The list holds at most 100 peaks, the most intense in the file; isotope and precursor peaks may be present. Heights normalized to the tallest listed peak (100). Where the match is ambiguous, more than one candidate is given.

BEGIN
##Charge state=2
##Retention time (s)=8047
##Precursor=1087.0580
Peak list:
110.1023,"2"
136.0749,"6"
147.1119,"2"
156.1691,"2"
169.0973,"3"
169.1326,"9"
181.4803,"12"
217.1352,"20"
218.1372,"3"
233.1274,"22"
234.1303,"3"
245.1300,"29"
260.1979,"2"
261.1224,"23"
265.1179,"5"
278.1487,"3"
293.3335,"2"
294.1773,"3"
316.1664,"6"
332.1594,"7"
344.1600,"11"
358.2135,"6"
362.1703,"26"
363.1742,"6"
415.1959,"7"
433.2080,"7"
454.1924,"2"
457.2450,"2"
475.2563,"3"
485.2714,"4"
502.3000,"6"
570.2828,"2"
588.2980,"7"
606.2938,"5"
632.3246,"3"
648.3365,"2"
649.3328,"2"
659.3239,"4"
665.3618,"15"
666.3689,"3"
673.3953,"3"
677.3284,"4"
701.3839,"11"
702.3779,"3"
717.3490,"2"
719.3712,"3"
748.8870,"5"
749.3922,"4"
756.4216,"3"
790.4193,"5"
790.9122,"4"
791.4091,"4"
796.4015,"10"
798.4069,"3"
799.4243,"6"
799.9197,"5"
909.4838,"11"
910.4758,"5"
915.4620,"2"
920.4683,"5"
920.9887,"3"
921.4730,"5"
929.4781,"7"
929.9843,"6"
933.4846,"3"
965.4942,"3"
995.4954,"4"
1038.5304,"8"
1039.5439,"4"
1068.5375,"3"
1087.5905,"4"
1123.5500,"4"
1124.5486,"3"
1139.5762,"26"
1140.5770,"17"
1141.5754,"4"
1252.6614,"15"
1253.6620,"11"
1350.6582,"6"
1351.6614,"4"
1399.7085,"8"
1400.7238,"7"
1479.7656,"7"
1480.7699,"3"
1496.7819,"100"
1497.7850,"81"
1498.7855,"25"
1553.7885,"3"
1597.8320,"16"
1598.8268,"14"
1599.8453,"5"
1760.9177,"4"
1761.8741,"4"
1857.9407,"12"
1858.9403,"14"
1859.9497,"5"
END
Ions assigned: 1496.7819: y12; 1497.7850: y12+i; 245.1300: b2; 1139.5762: y9; 362.1703: internal PYT; 1498.7855: y12+2i; 261.1224: internal PY; 233.1274: internal PY-CO; 217.1352: a2; 1140.5770: y9+i; 1597.8320: y13; 665.3618: y5; 1252.6614: y10; 1598.8268: y13+i; 1858.9403: y15+i; 1857.9407: y15; 701.3839: internal PFLTEL; 344.1600: internal PYT-H2O; 909.4838: y7; 1253.6620: y10+i; 796.4015: y6; 1038.5304: y8; 1399.7085: y11; 1400.7238: y11+i; 929.4781: y15^2; 433.2080: internal APYT; 332.1594: internal APY; 1479.7656: y12-NH3; 136.0749: imm Y; 316.1664: b3; 363.1742: internal PYT+i; 799.4243: y13^2; 929.9843: y15^2+i; 358.2135: internal PFL; 502.3000: y4; 748.8870: y12^2; 606.2938: internal PYTPF; 1859.9497: y15+2i; 790.4193: y13-H2O^2; 265.1179: internal YT; 920.4683: y15-H2O^2; 799.9197: y13^2+i; 659.3239: b6-H2O; 1760.9177: y14; 1141.5754: y9+2i; 677.3284: b6; 485.2714: y4-NH3; 749.3922: y12^2+i; 1480.7699: y12-NH3+i; 719.3712: internal PYTPFL; 666.3689: y5+i; 169.0973: internal AP; 218.1372: a2+i; 234.1303: internal PY-CO+i; 147.1119: y1; 649.3328: a6; 648.3365: y5-NH3; 570.2828: y9^2; 260.1979: y2
Matches: {"LMAPYTPFLTELMYQNLK": "very high"}
Mods: none; Elemental formula: C102H157N21O27S2; Calculated monoisotopic mass: 2172.0999 Da; Mass error: +0.7 ppm; Matched intensity: 83%; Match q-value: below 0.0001; Measured neutral mass: 2172.101 Da; Order taken from the database: L1-M2, Q15-N16

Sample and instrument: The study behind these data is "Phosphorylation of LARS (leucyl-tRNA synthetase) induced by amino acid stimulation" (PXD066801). Sample origin: Homo sapiens. The study asks which post-translational modifications leucyl-tRNA synthetase (LARS) acquires when cells are stimulated with amino acids, linked to its lysosomal, mTORC1-activating role. FLAG-tagged LARS expressed in HEK293T cells was affinity-purified after 24 h amino acid starvation or after 1 h amino acid restimulation, and the LARS gel band was analysed for phosphorylation. Experimental condition: strain: HEK293T; material: cells; genotype: overexpression of FLAG-tagged LARS; extract: anti-FLAG affinity purification, in-gel digest of LARS band. Enzyme: trypsin. These spectra were measured on Orbitrap Eclipse.